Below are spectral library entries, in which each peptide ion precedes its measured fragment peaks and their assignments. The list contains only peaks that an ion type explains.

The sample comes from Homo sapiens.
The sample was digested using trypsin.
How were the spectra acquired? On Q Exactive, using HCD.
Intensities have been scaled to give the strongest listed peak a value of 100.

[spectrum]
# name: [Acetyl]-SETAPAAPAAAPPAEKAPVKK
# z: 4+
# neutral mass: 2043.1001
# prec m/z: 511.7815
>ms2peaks
102.055 | 19 [a1+]
129.102 | 100 [y1-H2O+]
130.049 | 6 [b1+]
130.086 | 23 [y1-NH3+]
147.112 | 37 [y1+]
214.118 | 7 [int AAA]
240.133 | 55 [int APA]
241.079 | 8 [b2-H2O+]
266.147 | 8 [int APP]
275.207 | 12 [y2+]
311.170 | 32 [int APAA]
337.186 | 6 [int PAAP]
408.222 | 14 [int PAAPA]
413.165 | 92 [b4-H2O+]
426.232 | 9 [int PAEK]
431.173 | 7 [b4+]
471.325 | 20 [y4+]
532.824 | 35 [y10++]
542.364 | 13 [y5+]
559.342 | 19 [y11-H2O++]
568.341 | 9 [y11++]
581.255 | 53 [b6-H2O+]
594.317 | 9 [int PPAEKA]
652.290 | 64 [b7-H2O+]
670.302 | 10 [b7+]
967.586 | 47 [y9+]
1064.643 | 18 [y10+]
Estimated probability: 99%